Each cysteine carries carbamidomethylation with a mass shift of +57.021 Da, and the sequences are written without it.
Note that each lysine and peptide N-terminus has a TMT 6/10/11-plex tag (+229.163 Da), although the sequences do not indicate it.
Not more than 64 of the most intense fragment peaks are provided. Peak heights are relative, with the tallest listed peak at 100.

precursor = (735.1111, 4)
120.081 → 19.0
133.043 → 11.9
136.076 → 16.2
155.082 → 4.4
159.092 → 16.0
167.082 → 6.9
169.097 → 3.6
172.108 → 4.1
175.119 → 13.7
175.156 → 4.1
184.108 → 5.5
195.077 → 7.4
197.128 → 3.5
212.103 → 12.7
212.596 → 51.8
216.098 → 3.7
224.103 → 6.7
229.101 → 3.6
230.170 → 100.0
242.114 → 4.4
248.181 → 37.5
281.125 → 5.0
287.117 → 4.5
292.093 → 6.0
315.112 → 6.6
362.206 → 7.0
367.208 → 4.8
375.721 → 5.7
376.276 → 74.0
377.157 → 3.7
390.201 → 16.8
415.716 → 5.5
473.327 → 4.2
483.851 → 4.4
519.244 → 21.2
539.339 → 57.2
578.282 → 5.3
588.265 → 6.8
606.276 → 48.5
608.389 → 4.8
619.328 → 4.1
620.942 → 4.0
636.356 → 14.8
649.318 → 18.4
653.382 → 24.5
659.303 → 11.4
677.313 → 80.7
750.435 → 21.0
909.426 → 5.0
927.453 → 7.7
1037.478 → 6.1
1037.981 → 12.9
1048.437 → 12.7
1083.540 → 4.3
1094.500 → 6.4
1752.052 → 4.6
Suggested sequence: CESAPGCGVWQRPMIDNPNYK
Est. probability: 99%
Modifications: only the fixed ones | Elemental formula: C121[13C]8H199N33[15N]2O37S3 | Theoretical neutral mass: 2936.4137 Da | Bonds covered: 10 of 20 | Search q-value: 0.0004 | Taxon: Mus musculus | Order taken from the database: P5-G8, V9-D16
Assignments: cleaved tag (230.170), b4 (677.313), y1 (376.276), y2 (539.339), b3 (606.276), y3 (653.382), b2 (519.244), y4 (750.435), a4 (649.318), b1 (390.201), immonium Y (136.076), immonium W (159.092), y3-NH3 (636.356), b16 2+ isotope (1037.981), internal-NP (212.103), b8 (1048.437), immonium C(cam) (133.043), b4-H2O (659.303), a1 (362.206), b3-H2O (588.265), internal-PGC (315.112), b17 2+ (1094.500), b16 2+ (1037.478), y4 2+ (375.721), internal-NP-CO (184.108), a3 (578.282), y4-NH3 2+ (367.208), internal-PG (155.082), internal-AP (169.097), internal-PM (229.101)

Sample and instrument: Sample species: Mus musculus. The sample: material: liver. The proteins were cleaved with trypsin. Instrument: Q Exactive HF.